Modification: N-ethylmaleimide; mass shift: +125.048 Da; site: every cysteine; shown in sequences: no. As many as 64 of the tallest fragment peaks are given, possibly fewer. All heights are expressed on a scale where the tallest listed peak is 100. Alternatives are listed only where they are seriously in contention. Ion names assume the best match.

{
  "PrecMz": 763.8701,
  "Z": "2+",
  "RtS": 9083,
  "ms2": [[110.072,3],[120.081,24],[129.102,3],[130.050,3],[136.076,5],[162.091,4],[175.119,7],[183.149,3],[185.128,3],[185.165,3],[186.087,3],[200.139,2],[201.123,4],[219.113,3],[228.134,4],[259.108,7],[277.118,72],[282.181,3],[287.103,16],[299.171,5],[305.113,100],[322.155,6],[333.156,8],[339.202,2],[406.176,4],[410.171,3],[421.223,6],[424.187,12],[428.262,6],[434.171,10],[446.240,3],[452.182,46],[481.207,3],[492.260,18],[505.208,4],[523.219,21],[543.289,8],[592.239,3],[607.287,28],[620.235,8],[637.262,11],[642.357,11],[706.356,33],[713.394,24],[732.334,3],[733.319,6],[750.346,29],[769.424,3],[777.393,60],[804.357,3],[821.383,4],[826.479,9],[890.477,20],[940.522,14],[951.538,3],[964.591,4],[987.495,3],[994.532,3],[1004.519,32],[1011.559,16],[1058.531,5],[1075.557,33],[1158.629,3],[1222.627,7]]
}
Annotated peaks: b2 = 305.113, a2 = 277.118, y7 = 777.393, b3 = 452.182, y6 = 706.356, y10 = 1075.557, y9 = 1004.519, b6 = 750.346, y5 = 607.287, immonium F = 120.081, y7-CH4SO = 713.394, b4 = 523.219, y8 = 890.477, y4 = 492.260, b2-H2O = 287.103, y10-CH4SO = 1011.559, y9-CH4SO = 940.522, a3 = 424.187, y6-CH4SO = 642.357, b5 = 637.262, b3-H2O = 434.171, y8-CH4SO = 826.479, y5-CH4SO = 543.289, internal FAN = 333.156, b5-NH3 = 620.235, y1 = 175.119, y11 = 1222.627, y2 = 322.155, y3 = 421.223, y4-CH4SO = 428.262, b6-NH3 = 733.319, internal ANL = 299.171, y10-NH3 = 1058.531, b7 = 821.383, internal NL = 228.134, b4-H2O = 505.208, b7-NH3 = 804.357, internal FA = 219.113, y9-NH3 = 987.495, internal LA = 185.128, y11-CH4SO = 1158.629, b6-H2O = 732.334, internal FANL = 446.240, a1 = 130.050, internal AN = 186.087, internal NL-CO = 200.139
Best hit: (ac)-DFFANLAVDAVM(ox)R, toss-up, 45%
Observed mass: 1525.726 Da

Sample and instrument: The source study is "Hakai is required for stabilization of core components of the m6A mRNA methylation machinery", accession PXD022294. The sample under study is from Drosophila melanogaster. Experimental condition: strain: S2R+; material: cells; silac mix: Hakai knockdown (heavy) vs lacZ control knockdown (light), forward. Enzyme: trypsin. The mass spectrometer used was Q Exactive Plus, with HCD as the fragmentation method.